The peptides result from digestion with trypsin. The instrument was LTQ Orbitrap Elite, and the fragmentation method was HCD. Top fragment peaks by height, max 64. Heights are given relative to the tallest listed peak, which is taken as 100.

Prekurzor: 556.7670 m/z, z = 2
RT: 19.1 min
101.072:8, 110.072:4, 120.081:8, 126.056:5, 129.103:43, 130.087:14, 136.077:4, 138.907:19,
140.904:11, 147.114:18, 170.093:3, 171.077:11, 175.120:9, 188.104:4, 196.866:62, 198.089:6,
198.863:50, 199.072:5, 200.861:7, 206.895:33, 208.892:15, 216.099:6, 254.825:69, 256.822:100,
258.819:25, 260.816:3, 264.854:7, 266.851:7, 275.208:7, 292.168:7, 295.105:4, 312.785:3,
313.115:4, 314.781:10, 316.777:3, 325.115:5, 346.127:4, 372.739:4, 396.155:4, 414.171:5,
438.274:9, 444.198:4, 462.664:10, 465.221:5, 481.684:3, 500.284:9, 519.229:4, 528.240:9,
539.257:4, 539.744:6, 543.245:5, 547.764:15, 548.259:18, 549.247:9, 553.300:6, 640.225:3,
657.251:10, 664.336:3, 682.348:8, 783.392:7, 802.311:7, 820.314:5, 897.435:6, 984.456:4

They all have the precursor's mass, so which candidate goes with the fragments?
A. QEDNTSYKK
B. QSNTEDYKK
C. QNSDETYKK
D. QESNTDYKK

Candidate B: QSNTEDYKK.

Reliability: 99%
Fragment assignments: y1-H2O+ (129.103), p-NH3++ (548.259), y1+ (147.114), p-H2O++ (547.764), y1-NH3+ (130.087), b6-H2O+ (657.251), y3+ (438.274), y5+ (682.348), a1+ (101.072), y6+ (783.392), y2+ (275.208), b2+ (216.099), y4+ (553.300), b2-H2O+ (198.089), y7+ (897.435), b7-H2O+ (820.314), b2-NH3+ (199.072), a2+ (188.104), immonium Y (136.077), b3-NH3+ (313.115), internal-TED (346.127), y5-H2O+ (664.336)